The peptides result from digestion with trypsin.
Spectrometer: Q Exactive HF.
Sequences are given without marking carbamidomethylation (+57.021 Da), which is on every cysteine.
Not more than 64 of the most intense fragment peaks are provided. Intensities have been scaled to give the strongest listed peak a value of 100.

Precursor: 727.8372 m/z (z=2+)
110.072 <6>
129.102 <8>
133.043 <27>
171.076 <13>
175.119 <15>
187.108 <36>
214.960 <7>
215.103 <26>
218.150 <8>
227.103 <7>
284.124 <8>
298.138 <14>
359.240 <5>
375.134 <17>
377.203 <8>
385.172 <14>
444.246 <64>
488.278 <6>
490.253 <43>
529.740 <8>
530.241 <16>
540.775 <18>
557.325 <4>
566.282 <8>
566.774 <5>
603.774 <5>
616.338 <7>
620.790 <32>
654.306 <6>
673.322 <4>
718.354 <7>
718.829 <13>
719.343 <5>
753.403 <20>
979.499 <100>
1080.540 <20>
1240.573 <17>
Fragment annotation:
mz,ion
175.119,y1
359.240,y3
488.278,y4
616.338,y5
753.403,y6
377.203,y6++
979.499,y8
490.253,y8++
1080.540,y9
540.775,y9++
1240.573,y10
620.790,y10++
215.103,b2
375.134,b3
187.108,a2
718.829,precursor-H2O++
227.103,internal PE
110.072,imm H
133.043,imm C(cam)
Shortlist:
#1 DVCTPEHQELAR - 0.99
PTMs: only the fixed ones
Monoisotopic mass: 1453.6620 Da
Matched intensity: 67%
Neutral mass: 1453.660 Da
Residues whose order the peaks leave open: D1-V2, P5-E6, L10-A11